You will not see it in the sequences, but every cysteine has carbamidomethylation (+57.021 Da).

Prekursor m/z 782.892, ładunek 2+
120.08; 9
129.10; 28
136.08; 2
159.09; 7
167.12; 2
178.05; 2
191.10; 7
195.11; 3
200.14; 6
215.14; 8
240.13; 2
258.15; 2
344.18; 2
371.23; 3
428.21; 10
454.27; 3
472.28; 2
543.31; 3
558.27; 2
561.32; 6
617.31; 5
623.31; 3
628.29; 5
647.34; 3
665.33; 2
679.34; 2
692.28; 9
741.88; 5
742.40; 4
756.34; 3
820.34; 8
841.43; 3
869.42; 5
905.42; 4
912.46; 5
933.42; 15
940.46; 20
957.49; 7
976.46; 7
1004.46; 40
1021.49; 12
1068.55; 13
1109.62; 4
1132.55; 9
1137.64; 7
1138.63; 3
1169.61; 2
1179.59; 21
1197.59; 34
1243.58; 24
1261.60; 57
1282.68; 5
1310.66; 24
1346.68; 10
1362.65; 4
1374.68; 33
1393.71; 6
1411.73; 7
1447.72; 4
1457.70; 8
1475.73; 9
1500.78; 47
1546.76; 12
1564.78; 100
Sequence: WSRM(ox)DQLAKELTA
Chance of being right: 0.95
Calculated monoisotopic mass: 1563.7715 Da
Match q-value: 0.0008
Protein's organism: Mus musculus
Observed mass: 1563.769 Da
Stretches of unproven order: W1-D5
Peak annotations:
191.10,y2
561.32,y5
692.28,b5
820.34,b6
933.42,b7
1004.46,b8
1132.55,b9
1261.60,b10
1374.68,b11
1475.73,b12
543.31,y5-H2O
628.29,b5-CH4SO
756.34,b6-CH4SO
869.42,b7-CH4SO
940.46,b8-CH4SO
1068.55,b9-CH4SO
558.27,b9-NH3++
1197.59,b10-CH4SO
1243.58,b10-H2O
1411.73,b12-CH4SO
1457.70,b12-H2O
905.42,a7
1346.68,a11
1564.78,precursor
344.18,internal ELT
371.23,internal KEL
428.21,internal DQLA
472.28,internal KELT
159.09,imm W

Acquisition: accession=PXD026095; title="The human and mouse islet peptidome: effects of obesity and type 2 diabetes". The study covers Homo sapiens and Mus musculus. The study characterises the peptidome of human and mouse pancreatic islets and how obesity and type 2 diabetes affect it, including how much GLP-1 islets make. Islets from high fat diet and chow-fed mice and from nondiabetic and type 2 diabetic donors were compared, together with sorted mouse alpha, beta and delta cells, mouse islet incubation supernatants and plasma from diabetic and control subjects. Enzyme field: none; sample not digested. What were the spectra measured on? Q Exactive.